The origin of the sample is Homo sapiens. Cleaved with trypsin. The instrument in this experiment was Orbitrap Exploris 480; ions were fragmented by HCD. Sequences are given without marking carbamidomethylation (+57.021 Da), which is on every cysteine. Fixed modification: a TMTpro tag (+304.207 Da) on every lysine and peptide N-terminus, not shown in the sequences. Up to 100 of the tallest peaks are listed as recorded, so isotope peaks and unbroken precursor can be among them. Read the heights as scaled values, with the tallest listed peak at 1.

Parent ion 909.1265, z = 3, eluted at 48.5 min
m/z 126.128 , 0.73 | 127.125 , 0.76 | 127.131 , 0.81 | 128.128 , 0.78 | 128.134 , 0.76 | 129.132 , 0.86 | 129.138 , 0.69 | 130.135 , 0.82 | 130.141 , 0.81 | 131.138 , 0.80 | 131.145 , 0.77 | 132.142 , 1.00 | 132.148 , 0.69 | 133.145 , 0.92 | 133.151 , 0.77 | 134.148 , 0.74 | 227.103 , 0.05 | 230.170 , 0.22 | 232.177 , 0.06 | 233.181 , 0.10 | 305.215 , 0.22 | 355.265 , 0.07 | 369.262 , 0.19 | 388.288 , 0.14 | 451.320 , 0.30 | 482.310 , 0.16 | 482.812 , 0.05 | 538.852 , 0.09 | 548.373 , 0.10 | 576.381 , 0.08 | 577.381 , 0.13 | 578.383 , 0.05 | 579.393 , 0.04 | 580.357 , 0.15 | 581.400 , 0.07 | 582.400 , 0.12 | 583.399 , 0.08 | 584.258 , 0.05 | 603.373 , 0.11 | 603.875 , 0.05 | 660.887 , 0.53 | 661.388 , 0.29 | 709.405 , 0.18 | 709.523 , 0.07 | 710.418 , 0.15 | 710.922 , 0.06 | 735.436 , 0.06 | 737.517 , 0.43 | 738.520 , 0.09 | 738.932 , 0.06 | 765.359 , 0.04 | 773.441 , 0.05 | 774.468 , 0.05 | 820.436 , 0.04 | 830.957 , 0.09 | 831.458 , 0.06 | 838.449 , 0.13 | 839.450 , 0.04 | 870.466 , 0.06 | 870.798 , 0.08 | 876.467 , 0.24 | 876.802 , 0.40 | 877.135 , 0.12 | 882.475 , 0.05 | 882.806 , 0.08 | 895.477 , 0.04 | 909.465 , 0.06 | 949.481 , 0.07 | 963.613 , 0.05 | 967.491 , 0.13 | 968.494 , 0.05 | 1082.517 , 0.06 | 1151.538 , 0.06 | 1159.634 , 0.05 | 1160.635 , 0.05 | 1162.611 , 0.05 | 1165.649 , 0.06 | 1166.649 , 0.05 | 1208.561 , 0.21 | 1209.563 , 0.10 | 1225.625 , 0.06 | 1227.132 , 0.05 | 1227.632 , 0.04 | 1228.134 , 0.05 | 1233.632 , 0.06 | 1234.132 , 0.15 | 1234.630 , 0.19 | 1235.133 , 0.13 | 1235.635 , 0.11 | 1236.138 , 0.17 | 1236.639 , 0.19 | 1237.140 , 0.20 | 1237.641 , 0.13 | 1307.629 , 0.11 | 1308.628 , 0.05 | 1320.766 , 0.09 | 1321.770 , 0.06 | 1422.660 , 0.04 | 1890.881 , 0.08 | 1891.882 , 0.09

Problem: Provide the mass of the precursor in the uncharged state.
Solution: The expression (m/z − 1.00728) × 3 evaluates to 2724.358 Da.

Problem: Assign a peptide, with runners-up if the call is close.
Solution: KPEIEDVGS(+79.97)DEEEEK (confident)

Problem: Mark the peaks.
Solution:
tag reporter 126.13
tag reporter 127.13
tag reporter 127.13
tag reporter 128.13
tag reporter 128.13
tag reporter 129.13
tag reporter 129.14
tag reporter 130.14
tag reporter 130.14
tag reporter 131.14
tag reporter 131.15
tag reporter 132.14
tag reporter 132.15
tag reporter 133.15
tag reporter 133.15
tag reporter 134.15
PE internal 227.10
whole tag 305.22
b1^2 369.26
y1 451.32
b3^2 482.31
b3^2 isotope 482.81
b4^2 538.85
y2 580.36
PEIED internal 584.26
b5^2 603.37
b5^2 isotope 603.88
b6^2 660.89
b6^2 isotope 661.39
y3 709.41
a1 709.52
b7^2 710.42
b7^2 isotope 710.92
b1 737.52
b1 isotope 738.52
b8^2 738.93
b9-H3PO4^2 773.44
y4-H2O 820.44
b10-H3PO4^2 830.96
b10-H3PO4^2 isotope 831.46
y4 838.45
y4 isotope 839.45
precursor-H3PO4^3 876.47
precursor-H3PO4^3 isotope 876.80
precursor-H3PO4^3 2nd isotope 877.14
b11-H3PO4^2 895.48
y5-H2O 949.48
b3 963.61
y5 967.49
y5 isotope 968.49
y6 1082.52
y7-H3PO4 1151.54
y8-H3PO4 1208.56
y8-H3PO4 isotope 1209.56
y9-H3PO4 1307.63
y9-H3PO4 isotope 1308.63
b6 1320.77
b6 isotope 1321.77
y10-H3PO4 1422.66
y14-H3PO4 1890.88
y14-H3PO4 isotope 1891.88

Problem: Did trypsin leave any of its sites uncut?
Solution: The peptide contains none.

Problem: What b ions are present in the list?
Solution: b1, b3, b4, b5, b6, b7 and b8.

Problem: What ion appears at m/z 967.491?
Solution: m/z 967.491 represents y5, namely the last 5 residues (EEEEK), charge 1+.

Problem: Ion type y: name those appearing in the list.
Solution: y1, y2, y3, y4, y5 and y6.